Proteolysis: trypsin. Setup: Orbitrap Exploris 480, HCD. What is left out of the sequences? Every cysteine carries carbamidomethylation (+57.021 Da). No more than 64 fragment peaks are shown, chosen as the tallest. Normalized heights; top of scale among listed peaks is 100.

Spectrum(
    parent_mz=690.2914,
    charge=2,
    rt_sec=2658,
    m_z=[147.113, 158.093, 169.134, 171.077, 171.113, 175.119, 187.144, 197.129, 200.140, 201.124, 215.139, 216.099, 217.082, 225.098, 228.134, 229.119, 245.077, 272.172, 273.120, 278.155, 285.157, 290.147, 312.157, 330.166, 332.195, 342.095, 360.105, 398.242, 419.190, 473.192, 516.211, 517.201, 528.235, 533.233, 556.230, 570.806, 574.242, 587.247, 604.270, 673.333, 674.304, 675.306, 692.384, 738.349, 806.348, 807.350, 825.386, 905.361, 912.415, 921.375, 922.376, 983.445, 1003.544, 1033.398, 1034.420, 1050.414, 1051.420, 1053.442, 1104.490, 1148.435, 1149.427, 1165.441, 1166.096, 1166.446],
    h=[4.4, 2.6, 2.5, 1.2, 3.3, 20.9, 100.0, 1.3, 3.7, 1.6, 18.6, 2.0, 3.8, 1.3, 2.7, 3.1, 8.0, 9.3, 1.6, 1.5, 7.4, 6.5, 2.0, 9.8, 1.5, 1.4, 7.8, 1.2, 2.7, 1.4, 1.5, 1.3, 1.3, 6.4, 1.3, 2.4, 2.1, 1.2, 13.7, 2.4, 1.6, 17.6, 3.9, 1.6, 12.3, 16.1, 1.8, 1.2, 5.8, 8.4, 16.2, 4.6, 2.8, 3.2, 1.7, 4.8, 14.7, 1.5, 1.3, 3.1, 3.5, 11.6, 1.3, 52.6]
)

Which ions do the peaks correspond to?
y1 +R 175.119
y2 +D 290.147
y3 +E 419.190
y4 +N 533.233
y5 +A 604.270
y6 +A 675.306
y7 +M 806.348
y8 +D 921.375
y9 +E 1050.414
y10 +D 1165.441
b2 +TL 215.139
b3 +D 330.166
b5 +ED 574.242
y1-NH3 158.093
y2-NH3 273.120
y4-NH3 516.211
y5-NH3 587.247
y9-NH3 1033.398
y9-NH3++ 517.201
b2-H2O 197.129
b3-H2O 312.157
b5-H2O 556.230
a2 187.144
int LD-CO 201.124
int DE-CO 217.082
int LD 229.119
int DE 245.077
int DED-H2O 342.095
int DED 360.105

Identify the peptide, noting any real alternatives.
TLDEDMAANEDR
Confidence in the match: very high